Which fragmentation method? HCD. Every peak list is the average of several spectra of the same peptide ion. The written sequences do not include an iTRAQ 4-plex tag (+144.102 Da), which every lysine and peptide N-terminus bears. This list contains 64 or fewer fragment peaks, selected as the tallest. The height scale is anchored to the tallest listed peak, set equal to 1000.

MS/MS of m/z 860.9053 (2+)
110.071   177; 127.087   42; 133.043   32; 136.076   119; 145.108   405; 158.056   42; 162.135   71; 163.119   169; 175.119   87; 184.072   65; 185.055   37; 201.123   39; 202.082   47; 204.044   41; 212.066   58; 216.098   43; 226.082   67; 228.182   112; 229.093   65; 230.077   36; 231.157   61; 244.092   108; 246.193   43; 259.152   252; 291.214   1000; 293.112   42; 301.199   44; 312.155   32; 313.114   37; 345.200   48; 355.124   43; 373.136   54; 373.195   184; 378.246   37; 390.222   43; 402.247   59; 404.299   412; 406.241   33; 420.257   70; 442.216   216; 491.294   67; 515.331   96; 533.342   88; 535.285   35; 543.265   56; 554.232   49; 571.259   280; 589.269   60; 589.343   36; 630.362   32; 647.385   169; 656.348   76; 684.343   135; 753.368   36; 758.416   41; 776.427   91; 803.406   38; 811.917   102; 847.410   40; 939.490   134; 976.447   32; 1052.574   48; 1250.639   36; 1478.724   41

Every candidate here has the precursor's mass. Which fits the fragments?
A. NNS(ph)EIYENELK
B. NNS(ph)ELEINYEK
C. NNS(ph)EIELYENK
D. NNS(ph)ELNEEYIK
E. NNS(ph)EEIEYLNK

It's A: NNS(ph)EIYENELK.

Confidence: very strong, 99%
Peak annotations: 136.076 [imm(Y)]; 145.108 [tag ion]; 216.098 [EN-CO internal]; 226.082 [EN-H2O internal]; 231.157 [a1]; 244.092 [EN internal]; 259.152 [b1]; 291.214 [y1]; 293.112 [YE internal]; 345.200 [a2]; 355.124 [ENE-H2O internal]; 373.136 [ENE internal]; 373.195 [b2]; 404.299 [y2]; 442.216 [b3-H3PO4]; 515.331 [y3-H2O]; 533.342 [y3]; 571.259 [b4-H3PO4]; 630.362 [y4-NH3]; 647.385 [y4]; 684.343 [b5-H3PO4]; 758.416 [y5-H2O]; 776.427 [y5]; 811.917 [prec-H3PO4^2]; 847.410 [b6-H3PO4]; 939.490 [y6]; 976.447 [b7-H3PO4]; 1052.574 [y7]; 1250.639 [y9-H3PO4]